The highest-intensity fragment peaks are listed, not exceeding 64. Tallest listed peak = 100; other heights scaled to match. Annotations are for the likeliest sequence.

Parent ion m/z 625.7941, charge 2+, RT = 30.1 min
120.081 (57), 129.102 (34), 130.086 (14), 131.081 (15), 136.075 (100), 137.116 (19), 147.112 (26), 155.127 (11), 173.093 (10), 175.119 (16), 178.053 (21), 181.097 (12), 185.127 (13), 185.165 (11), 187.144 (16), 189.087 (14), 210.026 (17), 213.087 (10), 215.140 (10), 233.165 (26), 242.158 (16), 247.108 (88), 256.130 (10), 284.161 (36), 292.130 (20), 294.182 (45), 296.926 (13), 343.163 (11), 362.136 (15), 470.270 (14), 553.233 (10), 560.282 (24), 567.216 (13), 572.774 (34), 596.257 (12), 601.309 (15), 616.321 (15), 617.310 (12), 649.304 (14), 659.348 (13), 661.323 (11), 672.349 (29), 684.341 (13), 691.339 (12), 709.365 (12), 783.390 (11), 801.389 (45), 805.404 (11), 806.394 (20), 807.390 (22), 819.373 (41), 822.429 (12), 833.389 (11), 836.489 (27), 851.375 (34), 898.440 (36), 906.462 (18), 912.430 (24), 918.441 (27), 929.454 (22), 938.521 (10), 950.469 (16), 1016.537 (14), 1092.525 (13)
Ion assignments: 155.127: y1 +K[+8.0142]; 242.158: y2 +S; 470.270: y4 +DI; 601.309: y5 +M; 672.349: y6 +A; 801.389: y7 +E; 929.454: y8 +Q; 1092.525: y9 +Y; 137.116: y1-H2O; 783.390: y7-H2O; 912.430: y8-NH3; 131.081: a2; 136.075: immonium Y
Candidates, best first:
1. SAYQEAMDISK[+8.0142] (very strong)
Modifications: a heavy SILAC label on K11; Chemical formula: C46[13C]6H83N11[15N]2O20S; Calculated monoisotopic mass: 1249.5740 Da; Bonds covered: 8 of 10; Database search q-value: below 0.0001; Organism: Homo sapiens; Neutral mass: 1249.574 Da

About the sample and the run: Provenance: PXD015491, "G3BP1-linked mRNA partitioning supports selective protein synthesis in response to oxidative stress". The origin of the sample is Homo sapiens. Experimental condition: strain: PC-3; material: cells; extract: streptavidin pull-down of APEX-biotinylated proteins; silac mix: light empty-vector APEX control and heavy APEX-G3BP1. Digest: trypsin. Mass spectrometer: Orbitrap Fusion Lumos. Fragmentation method: HCD.